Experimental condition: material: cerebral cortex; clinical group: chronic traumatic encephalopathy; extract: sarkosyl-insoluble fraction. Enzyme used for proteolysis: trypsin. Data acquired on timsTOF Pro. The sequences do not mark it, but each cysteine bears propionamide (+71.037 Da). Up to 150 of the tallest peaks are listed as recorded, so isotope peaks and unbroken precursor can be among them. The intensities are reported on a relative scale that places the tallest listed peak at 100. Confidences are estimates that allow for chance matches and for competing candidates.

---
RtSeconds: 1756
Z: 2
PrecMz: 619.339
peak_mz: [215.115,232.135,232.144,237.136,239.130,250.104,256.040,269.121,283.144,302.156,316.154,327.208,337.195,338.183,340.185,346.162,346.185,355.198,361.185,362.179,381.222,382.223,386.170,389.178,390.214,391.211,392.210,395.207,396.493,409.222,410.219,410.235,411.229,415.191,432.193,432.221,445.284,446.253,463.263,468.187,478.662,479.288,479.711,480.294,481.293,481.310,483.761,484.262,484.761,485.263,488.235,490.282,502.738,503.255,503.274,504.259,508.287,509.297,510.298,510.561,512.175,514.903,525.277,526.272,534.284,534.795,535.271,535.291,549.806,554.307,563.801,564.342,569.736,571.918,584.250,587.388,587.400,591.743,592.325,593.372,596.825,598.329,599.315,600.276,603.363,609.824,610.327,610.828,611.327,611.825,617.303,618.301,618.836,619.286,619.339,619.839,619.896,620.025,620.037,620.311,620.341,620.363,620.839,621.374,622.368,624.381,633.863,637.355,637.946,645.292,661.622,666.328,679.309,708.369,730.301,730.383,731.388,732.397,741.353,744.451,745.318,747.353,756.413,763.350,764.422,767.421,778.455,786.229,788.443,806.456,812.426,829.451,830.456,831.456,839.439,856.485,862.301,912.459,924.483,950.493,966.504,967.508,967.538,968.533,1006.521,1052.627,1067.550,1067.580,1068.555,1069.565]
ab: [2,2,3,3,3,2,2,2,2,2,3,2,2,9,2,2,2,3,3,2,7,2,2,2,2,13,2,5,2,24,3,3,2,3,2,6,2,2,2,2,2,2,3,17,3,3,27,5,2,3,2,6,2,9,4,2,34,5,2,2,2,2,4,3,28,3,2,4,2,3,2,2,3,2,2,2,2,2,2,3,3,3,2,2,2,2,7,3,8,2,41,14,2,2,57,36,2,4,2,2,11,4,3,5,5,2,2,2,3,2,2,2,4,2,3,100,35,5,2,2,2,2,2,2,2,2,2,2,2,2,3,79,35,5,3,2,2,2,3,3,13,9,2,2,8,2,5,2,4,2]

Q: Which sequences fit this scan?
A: GITHVLNAAEGR, high, 99%

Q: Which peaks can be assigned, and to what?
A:
mz,ion
232.14,y(2)
361.19,y(3)
432.22,y(4)
503.26,y(5)
617.30,y(6)
730.38,y(7)
829.45,y(8)
966.50,y(9)
483.76,y(9)^2
1067.55,y(10)
534.28,y(10)^2
409.22,b(4)
508.29,b(5)
621.37,b(6)
806.46,b(8)
1006.52,b(10)
215.12,y(2)-17
415.19,y(4)-17
600.28,y(6)-17
812.43,y(8)-17
525.28,y(10)-18^2
391.21,b(4)-18
490.28,b(5)-18
603.36,b(6)-18
788.44,b(8)-18
381.22,a(4)
480.29,a(5)
778.46,a(8)
610.33,prec-18^2
619.34,prec^2
237.14,internal HV
338.18,internal THV
386.17,internal NAAE
382.22,a(4) iso1
392.21,b(4)-18 iso1
484.26,y(9)^2 iso1
484.76,y(9)^2 iso2
504.26,y(5) iso1
610.83,prec-18^2 iso1
618.30,y(6) iso1
619.84,prec^2 iso1
731.39,y(7) iso1
732.40,y(7) iso2
830.46,y(8) iso1
831.46,y(8) iso2
967.51,y(9) iso1
1068.56,y(10) iso1
1069.57,y(10) iso2

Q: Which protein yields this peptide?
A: Dual specificity protein phosphatase 3 (DUSP3, P51452), residues 55 to 66.

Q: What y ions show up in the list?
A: y2, y3, y4, y5, y6, y7, y8, y9 and y10.

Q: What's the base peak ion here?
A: m/z 730.383 is due to y(7), that is, the last 7 residues (LNAAEGR), charge 1+.

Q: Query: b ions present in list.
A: b4, b5, b6, b8 and b10.